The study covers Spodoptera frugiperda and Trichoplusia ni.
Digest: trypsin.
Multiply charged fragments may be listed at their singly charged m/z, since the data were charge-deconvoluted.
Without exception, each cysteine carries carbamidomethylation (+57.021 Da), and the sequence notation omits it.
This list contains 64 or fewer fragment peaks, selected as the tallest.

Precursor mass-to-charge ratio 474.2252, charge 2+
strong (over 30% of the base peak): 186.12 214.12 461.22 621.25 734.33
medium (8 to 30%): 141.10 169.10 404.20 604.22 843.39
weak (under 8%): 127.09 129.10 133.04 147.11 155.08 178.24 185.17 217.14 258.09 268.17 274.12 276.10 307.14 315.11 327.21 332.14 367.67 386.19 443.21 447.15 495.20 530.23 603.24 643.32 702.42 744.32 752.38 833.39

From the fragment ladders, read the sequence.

Since the precursor at m/z 474.2252 has charge 2+, its neutral mass is 946.436 Da.

y series, C-terminal end first, starting from the mass of water plus a proton (19.018):
y1 147.11: +128.09 = K
y2 307.14: +160.03 = C(+57.02)
y3 404.20: +97.06 = P
y4 461.22: +57.02 = G
y5 621.25: +160.03 = C(+57.02)
y6 734.33: +113.08 = L/I
y7 833.39: +99.06 = V
MH+ exceeds the last y ion by 114.05, corresponding to N

b series read N-terminus first; origin at a proton (1.007):
b2 214.12: +213.11 = a gap, perhaps G + R, or N + V
b3 327.21: +113.09 = L/I

The peptide assignment is NVICGPCK, for which the calculated mass is 946.436 Da. The steps do not tell L from I, so the letters chosen there are not shown by the ladders.

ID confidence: high, 99%
Peak identities: y1 +K = 147.11; y2 +C = 307.14; y3 +P = 404.20; y4 +G = 461.22; y5 +C = 621.25; y6 +I = 734.33; y6++ = 367.67; y7 +V = 833.39; b2 +NV = 214.12; b3 +I = 327.21; y1-H2O = 129.10; y3-H2O = 386.19; y4-H2O = 443.21; y5-NH3 = 604.22; a2 = 186.12; internal-GP-CO = 127.09; internal-GP = 155.08; internal-PC = 258.09; internal-IC = 274.12; internal-CGP = 315.11; immonium C(cam) = 133.04